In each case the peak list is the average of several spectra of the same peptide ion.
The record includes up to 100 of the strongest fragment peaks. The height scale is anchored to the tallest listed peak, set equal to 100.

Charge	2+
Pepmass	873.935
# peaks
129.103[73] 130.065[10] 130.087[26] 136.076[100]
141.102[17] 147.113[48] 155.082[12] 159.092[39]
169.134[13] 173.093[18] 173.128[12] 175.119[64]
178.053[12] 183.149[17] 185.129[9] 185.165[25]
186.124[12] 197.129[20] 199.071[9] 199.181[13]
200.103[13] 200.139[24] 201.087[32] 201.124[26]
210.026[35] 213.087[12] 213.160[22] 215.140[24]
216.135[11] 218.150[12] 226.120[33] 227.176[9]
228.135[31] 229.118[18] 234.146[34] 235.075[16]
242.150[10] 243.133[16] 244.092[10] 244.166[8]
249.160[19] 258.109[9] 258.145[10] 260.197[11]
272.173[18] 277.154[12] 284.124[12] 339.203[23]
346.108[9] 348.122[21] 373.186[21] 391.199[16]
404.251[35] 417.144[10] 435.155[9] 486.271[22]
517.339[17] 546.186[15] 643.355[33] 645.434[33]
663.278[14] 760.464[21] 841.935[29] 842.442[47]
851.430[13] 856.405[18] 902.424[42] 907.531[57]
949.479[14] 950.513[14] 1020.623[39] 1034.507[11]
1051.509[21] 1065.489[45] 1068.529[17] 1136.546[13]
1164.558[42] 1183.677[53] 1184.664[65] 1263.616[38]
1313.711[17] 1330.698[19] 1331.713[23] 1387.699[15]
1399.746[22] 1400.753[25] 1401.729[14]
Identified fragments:
147.113,y1 +K
234.146,y2 +S
404.251,y4 +GL
517.339,y5 +L
645.434,y6 +K
760.464,y7 +D
907.531,y8 +F
1020.623,y9 +L
1183.677,y10 +Y
1399.746,y12 +SE
201.087,b2 +AE
348.122,b3 +M[+15.9949]
435.155,b4 +S
129.103,y1-H2O
130.087,y1-NH3
216.135,y2-H2O
284.124,b3-CH4SO
417.144,b4-H2O
546.186,b5-H2O
173.093,a2
841.935,precursor-CH4SO++
258.145,GLS internal
391.199,FDK internal
136.076,immonium Y
842.442,precursor-CH4SO++ 13C
1184.664,y10 13C
1400.753,y12 13C
Proposed peptide: AEM[+15.9949]SEYLFDKLGLSK
P(correct): 0.99
Other candidates: none
Elemental formula: C78H123N17O26S; Monoisotopic mass: 1745.8546 Da; Share of listed intensity explained: 43%; Backbone bonds with an ion: 12 of 14; Organism: Escherichia coli

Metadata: The material is from Escherichia coli. Fragmentation technique: HCD.